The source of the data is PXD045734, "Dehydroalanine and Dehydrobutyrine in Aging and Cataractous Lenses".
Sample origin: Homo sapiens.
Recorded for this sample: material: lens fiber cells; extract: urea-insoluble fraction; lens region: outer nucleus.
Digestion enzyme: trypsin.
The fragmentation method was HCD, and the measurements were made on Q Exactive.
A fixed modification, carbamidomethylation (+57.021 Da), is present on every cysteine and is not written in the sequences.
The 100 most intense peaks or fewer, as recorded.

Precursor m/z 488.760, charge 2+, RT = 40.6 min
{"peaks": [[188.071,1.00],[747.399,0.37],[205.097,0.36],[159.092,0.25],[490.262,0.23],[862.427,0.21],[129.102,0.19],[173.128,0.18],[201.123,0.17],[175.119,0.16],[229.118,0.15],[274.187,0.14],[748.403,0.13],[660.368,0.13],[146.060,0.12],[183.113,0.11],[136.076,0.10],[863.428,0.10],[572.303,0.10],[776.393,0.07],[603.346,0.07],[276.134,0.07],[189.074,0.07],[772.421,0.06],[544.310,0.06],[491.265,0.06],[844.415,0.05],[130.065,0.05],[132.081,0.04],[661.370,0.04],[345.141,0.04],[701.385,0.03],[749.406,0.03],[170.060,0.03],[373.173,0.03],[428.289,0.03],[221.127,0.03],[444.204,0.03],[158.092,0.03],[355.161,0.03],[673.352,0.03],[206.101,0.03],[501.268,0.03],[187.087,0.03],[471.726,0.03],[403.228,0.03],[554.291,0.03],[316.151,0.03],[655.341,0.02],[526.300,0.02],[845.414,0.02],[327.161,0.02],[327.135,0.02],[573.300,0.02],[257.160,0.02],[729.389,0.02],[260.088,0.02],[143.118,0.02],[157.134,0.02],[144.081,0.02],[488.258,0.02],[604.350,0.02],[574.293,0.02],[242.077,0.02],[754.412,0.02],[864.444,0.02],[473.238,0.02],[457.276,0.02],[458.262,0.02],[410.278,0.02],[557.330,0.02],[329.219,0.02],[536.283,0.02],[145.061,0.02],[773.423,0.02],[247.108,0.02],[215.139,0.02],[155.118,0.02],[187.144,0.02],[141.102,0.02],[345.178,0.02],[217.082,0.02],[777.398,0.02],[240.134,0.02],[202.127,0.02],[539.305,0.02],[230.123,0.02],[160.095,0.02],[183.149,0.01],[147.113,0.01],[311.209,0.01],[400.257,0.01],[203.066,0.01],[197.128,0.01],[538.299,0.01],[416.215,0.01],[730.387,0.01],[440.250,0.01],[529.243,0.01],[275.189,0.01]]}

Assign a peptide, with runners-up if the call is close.
  SLKVESGAW (secure)

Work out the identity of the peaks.
- y1, 205.10
- y2, 276.13
- y7, 776.39
- b2, 201.12
- b3, 329.22
- b4, 428.29
- b5, 557.33
- b7, 701.39
- b8, 772.42
- y1-H2O, 187.09
- b2-H2O, 183.11
- b3-H2O, 311.21
- b4-H2O, 410.28
- b8-H2O, 754.41
- a2, 173.13
- int VES, 316.15
- int ESGA, 345.14
- int VESG, 373.17
- W immonium, 159.09
- W immonium isotope, 160.10
- b2 isotope, 202.13
- y1 isotope, 206.10
- b8 isotope, 773.42
- y7 isotope, 777.40

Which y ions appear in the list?
y1, y2 and y7.

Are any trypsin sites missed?
1, after K3.

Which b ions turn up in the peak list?
b2, b3, b4, b5, b7 and b8.

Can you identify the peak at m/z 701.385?
The peak at m/z 701.385 belongs to b7, i.e. the first 7 residues (SLKVESG), charge 1+.